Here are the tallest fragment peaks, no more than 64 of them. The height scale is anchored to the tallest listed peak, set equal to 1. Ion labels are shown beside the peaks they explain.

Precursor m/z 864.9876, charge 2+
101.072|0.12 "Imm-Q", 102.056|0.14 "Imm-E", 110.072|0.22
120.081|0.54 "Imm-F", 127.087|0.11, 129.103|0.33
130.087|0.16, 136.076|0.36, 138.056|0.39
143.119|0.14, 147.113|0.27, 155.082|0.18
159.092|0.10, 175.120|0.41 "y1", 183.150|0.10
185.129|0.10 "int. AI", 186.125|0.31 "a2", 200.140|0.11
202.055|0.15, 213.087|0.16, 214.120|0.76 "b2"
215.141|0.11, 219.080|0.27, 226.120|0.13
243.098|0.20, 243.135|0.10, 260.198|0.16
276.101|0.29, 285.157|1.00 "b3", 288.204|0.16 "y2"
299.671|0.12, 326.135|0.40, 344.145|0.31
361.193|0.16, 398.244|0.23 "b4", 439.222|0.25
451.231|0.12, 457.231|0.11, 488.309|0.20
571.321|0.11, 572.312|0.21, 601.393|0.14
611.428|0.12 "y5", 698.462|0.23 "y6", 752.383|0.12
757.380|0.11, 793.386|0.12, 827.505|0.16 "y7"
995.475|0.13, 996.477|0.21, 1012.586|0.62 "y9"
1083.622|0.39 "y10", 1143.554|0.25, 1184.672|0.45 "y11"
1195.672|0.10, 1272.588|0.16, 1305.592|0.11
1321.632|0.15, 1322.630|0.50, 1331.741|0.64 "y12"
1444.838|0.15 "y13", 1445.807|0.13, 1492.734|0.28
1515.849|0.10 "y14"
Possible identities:
- NVAIFTAGQESPIILR (0.99)
Calculated monoisotopic mass: 1727.9570 Da
Precursor error: +2.1 ppm
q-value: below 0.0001
From protein: E3 ubiquitin-protein ligase UBR5 (UBR5, O95071)
Location: 798-813
Observed mass: 1727.961 Da
Residues the ladder does not order: N1-V2, G8-Q9, P12-I14

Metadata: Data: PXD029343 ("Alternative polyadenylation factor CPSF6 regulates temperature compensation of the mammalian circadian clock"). The sample is from Homo sapiens. The sample: strain: U-2 OS; material: cells. The enzyme used for digestion was trypsin. Spectra were recorded on Q Exactive HF using HCD fragmentation.